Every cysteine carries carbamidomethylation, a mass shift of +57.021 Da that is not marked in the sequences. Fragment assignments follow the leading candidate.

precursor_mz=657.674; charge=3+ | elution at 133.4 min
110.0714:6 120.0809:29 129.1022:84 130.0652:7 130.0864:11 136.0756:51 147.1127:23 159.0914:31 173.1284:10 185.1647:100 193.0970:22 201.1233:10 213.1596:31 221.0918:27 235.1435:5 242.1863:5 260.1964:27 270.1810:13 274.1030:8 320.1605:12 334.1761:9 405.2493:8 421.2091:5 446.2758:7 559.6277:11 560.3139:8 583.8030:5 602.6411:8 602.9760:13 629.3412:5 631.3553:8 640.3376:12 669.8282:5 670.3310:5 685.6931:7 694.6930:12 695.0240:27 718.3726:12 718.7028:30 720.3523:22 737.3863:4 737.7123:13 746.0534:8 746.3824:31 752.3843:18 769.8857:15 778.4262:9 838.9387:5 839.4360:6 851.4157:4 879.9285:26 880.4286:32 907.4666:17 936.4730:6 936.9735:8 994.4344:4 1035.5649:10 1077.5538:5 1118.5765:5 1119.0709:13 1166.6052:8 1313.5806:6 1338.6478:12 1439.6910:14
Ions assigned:
147.11  y1
260.20  y2
446.28  y3
560.31  y4
631.36  y5
778.43  y6
907.47  y7
1035.56  y8
1166.61  y9
583.80  y9^2
1338.65  y11
669.83  y11^2
1439.69  y12
720.35  y12^2
769.89  y13^2
851.42  y14^2
879.93  y15^2
936.47  y16^2
213.16  b2
270.18  b3
129.10  y1-18
130.09  y1-17
185.16  a2
242.19  a3
173.13  internal VT-28
193.10  internal GY-28
201.12  internal VT
221.09  internal GY
274.10  internal TGD
320.16  internal GYV
334.18  internal LGY
421.21  internal GYVT
120.08  F immonium
136.08  Y immonium
159.09  W immonium
670.33  y11^2 M+1
880.43  y15^2 M+1
936.97  y16^2 M+1
Peptide matches:
  VLGYVTGDMKEFANWLK [near certain]
Modifications: none
Elemental formula: C92H139N21O25S
Explained intensity: 72%
Backbone bonds with an ion: 15 of 16
Taxon: Mus musculus

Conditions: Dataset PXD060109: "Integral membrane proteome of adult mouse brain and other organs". Organism: Mus musculus. Conditions of this sample: genotype: wild type; material: heart; extract: integral membrane fraction (carbonate-extracted); time: adult. Digestion was done with trypsin.